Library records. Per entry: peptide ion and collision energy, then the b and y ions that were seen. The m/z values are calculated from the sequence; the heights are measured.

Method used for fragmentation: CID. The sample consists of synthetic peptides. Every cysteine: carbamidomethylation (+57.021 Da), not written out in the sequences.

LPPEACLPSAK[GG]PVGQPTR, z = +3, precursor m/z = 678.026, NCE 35
{211.144, 6} b2, {373.219, 7} y3, {377.714, 20} y7(2+)
{437.239, 2} b4, {498.783, 35} y8(2+), {501.278, 2} y4
{508.277, 4} b5, {534.301, 6} y9(2+), {558.299, 19} y5
{577.817, 1} y10(2+), {626.344, 24} y11(2+), {639.829, 11} b11(2+)
{657.368, 6} y6, {668.307, 19} b6, {688.356, 4} b12(2+)
{737.890, 4} b13(2+), {754.421, 68} y7, {762.901, 5} y13(2+)
{781.391, 31} b7, {798.420, 7} y14(2+), {830.430, 6} b15(2+)
{862.941, 4} y15(2+), {878.444, 4} b8, {878.956, 4} b16(2+)
{911.467, 100} y16(2+), {929.480, 1} b17(2+), {959.994, 6} y17(2+)
{965.476, 5} b9, {996.559, 2} y8, {1036.513, 8} b10
{1067.596, 1} y9, {1251.680, 2} y11, {1278.651, 5} b11

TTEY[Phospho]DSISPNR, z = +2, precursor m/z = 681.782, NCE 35
{386.215, 38} y3, {473.247, 100} y4, {575.175, 6} b4
{580.735, 15} y9(2+), {586.331, 6} y5, {631.258, 4} y10(2+)
{673.363, 26} y6, {690.202, 3} b5, {777.234, 3} b6
{788.390, 9} y7, {890.318, 22} b7, {977.350, 12} b8
{1031.419, 13} y8, {1160.462, 13} y9, {1188.446, 3} b10

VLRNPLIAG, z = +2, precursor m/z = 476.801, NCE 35
{147.076, 8} y2, {260.160, 7} y3, {347.224, 12} b6(2+)
{369.261, 7} b3, {403.766, 78} b7(2+), {439.285, 100} b8(2+)
{470.297, 2} y5, {483.304, 2} b4, {693.441, 23} b6
{740.441, 2} y7, {806.525, 38} b7

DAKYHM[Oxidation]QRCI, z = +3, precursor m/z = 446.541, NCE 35
{187.071, 7} b2, {292.133, 4} y2, {308.148, 14} b5(2+)
{362.167, 29} y5(2+), {381.666, 21} b6(2+), {430.697, 18} y6(2+)
{512.229, 82} y7(2+), {523.745, 11} b8(2+), {576.292, 100} y4
{603.761, 4} b9(2+), {611.795, 18} y9(2+), {615.289, 18} b5
{723.328, 11} y5